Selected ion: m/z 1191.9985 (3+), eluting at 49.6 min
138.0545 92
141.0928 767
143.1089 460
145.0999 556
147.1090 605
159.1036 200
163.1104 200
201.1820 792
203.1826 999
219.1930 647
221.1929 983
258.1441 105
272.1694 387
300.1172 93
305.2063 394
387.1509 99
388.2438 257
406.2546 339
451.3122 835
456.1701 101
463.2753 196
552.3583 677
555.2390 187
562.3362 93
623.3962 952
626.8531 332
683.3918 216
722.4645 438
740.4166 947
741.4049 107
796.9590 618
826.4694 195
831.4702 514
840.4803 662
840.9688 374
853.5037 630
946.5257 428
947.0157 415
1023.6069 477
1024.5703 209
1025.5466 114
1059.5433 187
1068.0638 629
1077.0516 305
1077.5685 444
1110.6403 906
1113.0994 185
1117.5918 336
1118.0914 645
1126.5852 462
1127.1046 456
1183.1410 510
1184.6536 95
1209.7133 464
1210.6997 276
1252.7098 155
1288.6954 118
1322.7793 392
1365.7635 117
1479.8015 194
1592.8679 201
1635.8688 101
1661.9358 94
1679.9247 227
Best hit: [+304.2054]-TGPMK[+304.2054]EINLSPDSSSVIVSGLMVATK[+304.2054] (near certain, 99%)
Modifications: an iTRAQ 8-plex tag on the N-terminus, an iTRAQ 8-plex tag on K5 and an iTRAQ 8-plex tag on K26 | Error: -5.3 ppm | Matched intensity: 56% | Precursor neutral mass: 3572.974 Da
Ions assigned: 623.3962 (y3); 740.4166 (b8(2+)); 1110.6403 (y8); 451.3122 (y1); 552.3583 (y2); 840.4803 (b10(2+)); 1118.0914 (b16-17(2+)); 853.5037 (y5); 1068.0638 (b15-18(2+)); 796.9590 (b9(2+)); 831.4702 (b10-18(2+)); 1183.1410 (b17(2+)); 1023.6069 (y7); 1209.7133 (y9); 1126.5852 (b16(2+)); 722.4645 (y4); 946.5257 (b12(2+)); 1322.7793 (y10); 406.2546 (b1); 1117.5918 (b16-18(2+)); 626.8531 (b6(2+)); 1077.0516 (b15(2+)); 1679.9247 (b10); 683.3918 (b7(2+)); 463.2753 (b2); 1479.8015 (b8); 1252.7098 (b6); 1365.7635 (b7); 258.1441 (SGL internal); 1661.9358 (b10-18); 300.1172 (SPD internal); 562.3362 (b5(2+))

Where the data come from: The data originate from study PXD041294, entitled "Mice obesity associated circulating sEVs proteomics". Digestion was done with trypsin. Instrument of acquisition: Q Exactive.